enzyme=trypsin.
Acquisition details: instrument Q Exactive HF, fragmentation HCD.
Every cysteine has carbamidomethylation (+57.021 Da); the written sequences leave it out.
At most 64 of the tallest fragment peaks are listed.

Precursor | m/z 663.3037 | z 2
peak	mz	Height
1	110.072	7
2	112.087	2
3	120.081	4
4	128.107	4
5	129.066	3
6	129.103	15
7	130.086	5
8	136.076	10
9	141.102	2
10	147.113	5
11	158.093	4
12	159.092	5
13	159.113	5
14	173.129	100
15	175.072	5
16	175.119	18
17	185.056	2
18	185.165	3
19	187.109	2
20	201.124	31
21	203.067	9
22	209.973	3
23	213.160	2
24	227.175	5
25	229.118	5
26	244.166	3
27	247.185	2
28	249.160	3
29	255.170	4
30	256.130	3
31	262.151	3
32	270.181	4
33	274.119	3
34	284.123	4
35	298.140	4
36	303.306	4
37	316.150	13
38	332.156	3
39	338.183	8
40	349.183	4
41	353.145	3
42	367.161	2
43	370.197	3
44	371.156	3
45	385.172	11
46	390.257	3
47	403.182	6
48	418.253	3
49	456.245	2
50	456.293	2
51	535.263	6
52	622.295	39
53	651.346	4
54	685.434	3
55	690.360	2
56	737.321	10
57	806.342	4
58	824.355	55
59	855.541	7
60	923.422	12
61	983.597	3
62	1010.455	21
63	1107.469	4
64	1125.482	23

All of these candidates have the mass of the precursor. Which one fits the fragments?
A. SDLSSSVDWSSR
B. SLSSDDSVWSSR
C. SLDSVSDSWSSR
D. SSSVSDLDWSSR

Candidate C. In terms of matched b and y ions, the counts are 9 for A, 6 for B, 13 for C and 5 for D.

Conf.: 99%
Identified fragments:
a2	173.129
y7	824.355
y5	622.295
b2	201.124
y10	1125.482
y9	1010.455
y1	175.119
b3	316.150
y8	923.422
b4-H2O	385.172
y6	737.321
internal-DS	203.067
y4	535.263
b4	403.182
internal-SS	175.072
immonium W	159.092
internal-SV-CO	159.113
internal-LD	229.118
y10-H2O	1107.469
y1-NH3	158.093
y3	349.183
y7-H2O	806.342
b3-H2O	298.140
y2	262.151
y3-NH3	332.156
internal-SW	274.119
internal-SV	187.109
immonium R-NH3	112.087
internal-DS-H2O	185.056